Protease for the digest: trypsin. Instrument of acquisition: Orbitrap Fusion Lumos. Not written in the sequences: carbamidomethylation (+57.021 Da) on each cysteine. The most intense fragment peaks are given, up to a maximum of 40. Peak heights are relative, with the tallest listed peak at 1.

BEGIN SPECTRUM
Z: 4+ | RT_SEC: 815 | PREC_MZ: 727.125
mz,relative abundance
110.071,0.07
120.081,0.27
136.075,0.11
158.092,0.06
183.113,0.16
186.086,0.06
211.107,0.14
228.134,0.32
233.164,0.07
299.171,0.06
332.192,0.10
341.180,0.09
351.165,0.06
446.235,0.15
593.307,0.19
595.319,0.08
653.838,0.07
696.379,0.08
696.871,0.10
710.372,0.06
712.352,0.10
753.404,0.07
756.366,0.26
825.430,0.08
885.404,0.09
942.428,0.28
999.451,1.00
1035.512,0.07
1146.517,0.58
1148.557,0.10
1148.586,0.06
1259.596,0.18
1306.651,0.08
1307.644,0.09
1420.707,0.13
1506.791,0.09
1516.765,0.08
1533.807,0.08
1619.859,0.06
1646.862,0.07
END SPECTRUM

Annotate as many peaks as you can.
110.071,imm. H
120.081,imm. F
136.075,imm. Y
158.092,NA-CO internal
186.086,NA internal
211.107,b2-NH3+
228.134,b2+
299.171,b3+
332.192,y3+
446.235,y4+
593.307,y5+
712.352,PEKDEL internal
756.366,y6+
885.404,y7+
942.428,y8+
999.451,y9+
1146.517,y10+
1148.586,b21-NH3++
1259.596,y11+
1307.644,b24-NH3++
1420.707,b13+
1516.765,b14-NH3+
1646.862,b15+

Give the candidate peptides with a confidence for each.
LNASLSVHPEKDELILFGGEYFNGQK [0.99]

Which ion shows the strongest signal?
m/z 999.451 represents y9+, namely the last 9 residues (GGEYFNGQK), charge 1+.